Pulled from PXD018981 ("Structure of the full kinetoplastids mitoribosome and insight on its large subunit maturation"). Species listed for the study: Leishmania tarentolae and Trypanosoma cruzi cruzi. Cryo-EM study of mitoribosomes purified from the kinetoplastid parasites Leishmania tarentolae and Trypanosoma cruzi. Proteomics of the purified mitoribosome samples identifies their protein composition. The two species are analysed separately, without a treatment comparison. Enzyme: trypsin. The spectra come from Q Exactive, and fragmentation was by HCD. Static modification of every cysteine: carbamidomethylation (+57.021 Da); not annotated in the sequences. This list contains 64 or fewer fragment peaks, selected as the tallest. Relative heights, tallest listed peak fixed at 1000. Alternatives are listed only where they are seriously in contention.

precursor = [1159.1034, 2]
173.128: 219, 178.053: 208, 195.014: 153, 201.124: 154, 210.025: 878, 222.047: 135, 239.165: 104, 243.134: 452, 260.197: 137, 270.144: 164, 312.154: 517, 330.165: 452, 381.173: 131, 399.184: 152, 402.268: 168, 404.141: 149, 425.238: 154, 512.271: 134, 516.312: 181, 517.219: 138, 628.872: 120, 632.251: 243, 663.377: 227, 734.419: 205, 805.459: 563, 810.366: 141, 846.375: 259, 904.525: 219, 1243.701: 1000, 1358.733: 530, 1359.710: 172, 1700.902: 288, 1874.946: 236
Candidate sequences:
- LESLSSGGDIDPELVAAFNAALK	99%
PTMs: none
Precursor error: +3.2 ppm
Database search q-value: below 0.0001
Taxon: Leishmania tarentolae
Neutral mass: 2316.192 Da
Fragment ions:
internal SL-CO 173.128
internal SL 201.124
b2 243.134
y2 260.197
b3-H2O 312.154
b3 330.165
y4 402.268
b4-H2O 425.238
b5-H2O 512.271
y5 516.312
y6 663.377
y7 734.419
y8 805.459
b9 846.375
y9 904.525
y12 1243.701
y13 1358.733
y17 1700.902
y19 1874.946